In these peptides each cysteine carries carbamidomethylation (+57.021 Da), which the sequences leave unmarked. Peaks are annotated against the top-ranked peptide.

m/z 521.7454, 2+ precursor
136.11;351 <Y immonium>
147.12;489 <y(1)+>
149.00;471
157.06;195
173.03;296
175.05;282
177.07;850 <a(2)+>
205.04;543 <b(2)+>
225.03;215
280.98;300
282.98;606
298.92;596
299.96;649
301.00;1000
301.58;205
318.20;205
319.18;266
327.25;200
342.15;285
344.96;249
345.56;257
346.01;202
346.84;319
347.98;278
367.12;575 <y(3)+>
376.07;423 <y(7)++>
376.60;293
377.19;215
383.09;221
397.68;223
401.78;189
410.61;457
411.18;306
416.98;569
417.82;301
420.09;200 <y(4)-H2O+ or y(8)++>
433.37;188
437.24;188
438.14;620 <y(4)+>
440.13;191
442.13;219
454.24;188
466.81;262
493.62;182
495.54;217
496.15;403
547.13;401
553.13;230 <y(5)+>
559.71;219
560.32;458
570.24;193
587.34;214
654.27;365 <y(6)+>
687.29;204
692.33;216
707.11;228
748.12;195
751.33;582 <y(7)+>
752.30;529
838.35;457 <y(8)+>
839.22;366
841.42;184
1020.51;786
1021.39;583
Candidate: GFSPTDAGYK (0.99)
Chemical formula: C47H67N11O16
Monoisotopic mass: 1041.4767 Da
Precursor error: -0.5 ppm
Bond coverage: 7 of 9
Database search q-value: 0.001
Measured neutral mass: 1041.476 Da
Order taken from the database: G1-F2, G8-Y9

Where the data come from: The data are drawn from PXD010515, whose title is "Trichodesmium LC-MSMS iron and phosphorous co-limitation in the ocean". Species sampled: Trichodesmium erythraeum IMS101. Experimental condition: strain: IMS101. Cleavage enzyme: trypsin. Spectra were acquired on Orbitrap Fusion. Fragments were measured at unit resolution, so match them within 0.5 m/z.